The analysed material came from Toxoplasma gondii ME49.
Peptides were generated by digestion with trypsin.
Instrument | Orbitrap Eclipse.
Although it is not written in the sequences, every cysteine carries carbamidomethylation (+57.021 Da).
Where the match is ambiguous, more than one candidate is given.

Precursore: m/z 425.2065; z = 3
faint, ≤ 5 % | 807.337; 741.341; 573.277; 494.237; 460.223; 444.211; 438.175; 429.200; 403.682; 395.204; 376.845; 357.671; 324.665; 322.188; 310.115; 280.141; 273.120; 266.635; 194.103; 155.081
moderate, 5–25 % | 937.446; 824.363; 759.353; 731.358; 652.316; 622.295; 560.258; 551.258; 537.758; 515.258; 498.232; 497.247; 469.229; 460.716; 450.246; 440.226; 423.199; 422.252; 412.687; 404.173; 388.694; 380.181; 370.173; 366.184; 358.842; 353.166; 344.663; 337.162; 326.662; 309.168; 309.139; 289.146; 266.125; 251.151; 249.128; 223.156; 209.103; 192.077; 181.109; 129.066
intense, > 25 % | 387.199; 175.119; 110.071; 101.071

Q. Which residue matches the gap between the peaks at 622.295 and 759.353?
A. A difference of 137.058 is observed; it matches histidine (H), residue mass 137.059.

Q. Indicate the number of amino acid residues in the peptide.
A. The peptide has 12 residues.

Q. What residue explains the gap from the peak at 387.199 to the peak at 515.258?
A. Measured gap 128.059 versus residue mass 128.059: a match to glutamine (Q).

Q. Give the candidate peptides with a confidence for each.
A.
1. GAAHLGDHQPDR, 99%

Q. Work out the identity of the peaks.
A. 101.071 is a2, 110.071 is Imm-H, 129.066 is b2, 175.119 is y1, 181.109 is internal AH-CO, 194.103 is y3++, 209.103 is internal AH, 223.156 is internal HL-CO, 249.128 is y4-H2O++, 251.151 is internal HL, 266.125 is internal HQ, 273.120 is y2-NH3, 280.141 is internal AAH, 309.168 is a4, 310.115 is internal GDH, 322.188 is internal AHL, 326.662 is y5++, 337.162 is b4, 358.842 is y9+++, 370.173 is y3-NH3, 380.181 is b8++, 387.199 is y3, 403.682 is y7-H2O++, 404.173 is y7-NH3++, 412.687 is y7++, 422.252 is a5, 423.199 is internal HLGD, 438.175 is internal GDHQ, 444.211 is b9++, 450.246 is b5, 460.223 is y8-H2O++, 460.716 is y8-NH3++, 469.229 is y8++, 497.247 is y4-H2O, 498.232 is y4-NH3, 515.258 is y4, 537.758 is y9++, 573.277 is y10++, 622.295 is b7, 652.316 is y5, 731.358 is a8, 741.341 is b8-H2O, 759.353 is b8, 807.337 is y7-NH3, 824.363 is y7, 937.446 is y8